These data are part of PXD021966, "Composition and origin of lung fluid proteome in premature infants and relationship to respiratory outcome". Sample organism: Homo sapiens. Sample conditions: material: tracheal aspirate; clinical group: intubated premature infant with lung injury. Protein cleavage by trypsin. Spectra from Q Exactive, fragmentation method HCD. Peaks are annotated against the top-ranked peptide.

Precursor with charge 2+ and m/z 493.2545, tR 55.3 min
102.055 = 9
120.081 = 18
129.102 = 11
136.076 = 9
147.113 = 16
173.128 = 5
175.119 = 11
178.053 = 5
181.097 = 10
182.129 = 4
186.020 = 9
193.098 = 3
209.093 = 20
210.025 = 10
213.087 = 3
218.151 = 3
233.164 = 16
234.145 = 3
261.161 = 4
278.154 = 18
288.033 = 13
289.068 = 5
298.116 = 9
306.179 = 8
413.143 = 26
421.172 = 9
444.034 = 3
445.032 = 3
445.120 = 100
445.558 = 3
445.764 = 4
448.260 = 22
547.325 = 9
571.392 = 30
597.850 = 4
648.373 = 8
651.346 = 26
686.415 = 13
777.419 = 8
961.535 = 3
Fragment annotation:
E immonium 102.055
y1-H2O 129.102
y1 147.113
a2 181.097
b2 209.093
y2 278.154
b4-H2O 421.172
y4 448.260
y5 547.325
y6 648.373
y7 777.419
Assignment: [-17.0265]-QPETVAVMK [confident, 99%]
Modifications: cyclisation to pyroglutamate on the N-terminus
Mass error: -0.6 ppm
Share of listed intensity explained: 28%
Cleavages seen: 6 of 8
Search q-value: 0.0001
Protein's organism: Homo sapiens
Observed mass: 984.494 Da